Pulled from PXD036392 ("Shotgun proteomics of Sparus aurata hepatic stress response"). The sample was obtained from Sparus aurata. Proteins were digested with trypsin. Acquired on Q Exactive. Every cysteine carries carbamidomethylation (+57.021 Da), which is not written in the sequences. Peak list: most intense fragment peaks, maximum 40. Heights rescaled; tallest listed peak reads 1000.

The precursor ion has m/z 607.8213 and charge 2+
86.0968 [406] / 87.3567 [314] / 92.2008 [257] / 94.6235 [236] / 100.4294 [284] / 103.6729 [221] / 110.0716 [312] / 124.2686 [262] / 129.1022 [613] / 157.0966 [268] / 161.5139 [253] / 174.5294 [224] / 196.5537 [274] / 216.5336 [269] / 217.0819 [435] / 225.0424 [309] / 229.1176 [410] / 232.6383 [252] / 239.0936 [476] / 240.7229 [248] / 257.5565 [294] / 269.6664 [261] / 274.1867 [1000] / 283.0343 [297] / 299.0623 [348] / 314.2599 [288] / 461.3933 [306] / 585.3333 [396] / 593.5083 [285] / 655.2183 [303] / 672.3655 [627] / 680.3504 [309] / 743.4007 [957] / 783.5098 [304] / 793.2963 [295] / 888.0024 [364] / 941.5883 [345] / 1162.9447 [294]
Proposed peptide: GVTDVASPVDVR
Match confidence: fairly high, 90%
Other candidates: none
Formula: C51H87N15O19
Precursor mass error: -1.8 ppm
Share of listed intensity explained: 28%
Bonds covered: 5 of 11
From protein: Carboxypeptidase A1 (CPA1, A0A671V097)
Residues: 67-78
Species: Sparus aurata
Fragment annotation:
86.0968 [406] = n/a / 87.3567 [314] = n/a / 92.2008 [257] = n/a / 94.6235 [236] = n/a / 100.4294 [284] = n/a / 103.6729 [221] = n/a / 110.0716 [312] = n/a / 124.2686 [262] = n/a / 129.1022 [613] = a2 / 157.0966 [268] = b2 / 161.5139 [253] = n/a / 174.5294 [224] = n/a / 196.5537 [274] = n/a / 216.5336 [269] = n/a / 217.0819 [435] = n/a / 225.0424 [309] = n/a / 229.1176 [410] = n/a / 232.6383 [252] = n/a / 239.0936 [476] = n/a / 240.7229 [248] = n/a / 257.5565 [294] = n/a / 269.6664 [261] = n/a / 274.1867 [1000] = y2 / 283.0343 [297] = n/a / 299.0623 [348] = n/a / 314.2599 [288] = n/a / 461.3933 [306] = n/a / 585.3333 [396] = y5 / 593.5083 [285] = n/a / 655.2183 [303] = n/a / 672.3655 [627] = y6 / 680.3504 [309] = n/a / 743.4007 [957] = y7 / 783.5098 [304] = n/a / 793.2963 [295] = n/a / 888.0024 [364] = n/a / 941.5883 [345] = n/a / 1162.9447 [294] = n/a